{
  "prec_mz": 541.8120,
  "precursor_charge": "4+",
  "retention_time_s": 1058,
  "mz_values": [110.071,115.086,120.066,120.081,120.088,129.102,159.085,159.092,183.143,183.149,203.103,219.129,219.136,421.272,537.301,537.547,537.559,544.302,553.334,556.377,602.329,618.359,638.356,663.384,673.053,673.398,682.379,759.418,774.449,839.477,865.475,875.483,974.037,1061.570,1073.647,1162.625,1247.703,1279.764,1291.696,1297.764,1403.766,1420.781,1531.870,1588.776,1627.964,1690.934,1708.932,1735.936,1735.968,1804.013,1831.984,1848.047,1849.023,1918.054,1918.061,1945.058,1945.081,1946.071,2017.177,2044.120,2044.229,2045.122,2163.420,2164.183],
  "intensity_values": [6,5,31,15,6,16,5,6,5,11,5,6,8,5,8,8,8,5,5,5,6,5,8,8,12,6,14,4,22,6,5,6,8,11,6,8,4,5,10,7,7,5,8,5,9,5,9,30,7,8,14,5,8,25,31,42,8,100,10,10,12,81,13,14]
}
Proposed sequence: VKRMMKTWTLQKGFPLVT 99%
Modifications: none; Elemental formula: C100H166N26O23S2; Theoretical neutral mass: 2163.2061 Da; Precursor error: +5.9 ppm; Share of listed intensity explained: 47%; Cleavages seen: 10 of 17; Protein: Leucyl-cystinyl aminopeptidase (LNPEP, Q9UIQ6); Location: 603-620; Species: Homo sapiens; Neutral mass: 2163.219 Da; Stretches of unproven order: V1-K6, G13-F14, P15-L16
Ions assigned: 120.066 is y1, 120.081 is imm(F), 159.092 is imm(W), 219.136 is y2, 537.301 is precursor-H2O⁴⁺, 537.547 is precursor-NH3⁴⁺, 638.356 is b10²⁺, 682.379 is b17³⁺, 774.449 is b6, 875.483 is b7, 1061.570 is b8, 1162.625 is b9, 1403.766 is b11, 1531.870 is b12, 1735.936 is b14, 1946.071 is b16, 2045.122 is b17

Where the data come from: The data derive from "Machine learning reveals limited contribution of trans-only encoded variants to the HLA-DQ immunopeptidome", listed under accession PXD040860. Sample organism: Homo sapiens. Recorded for this sample: run type: fraction series; strain: IHW09061; material: HLA-homozygous B lymphoblastoid cells; medium: RPMI with 15% fetal bovine serum and sodium pyruvate; extract: HLA-DQ-bound peptides (SPVL3 antibody affinity eluate); fraction: RP-HPLC fraction 23. No protease step here; the peptides were measured undigested. What were the spectra measured on? TripleTOF 5600.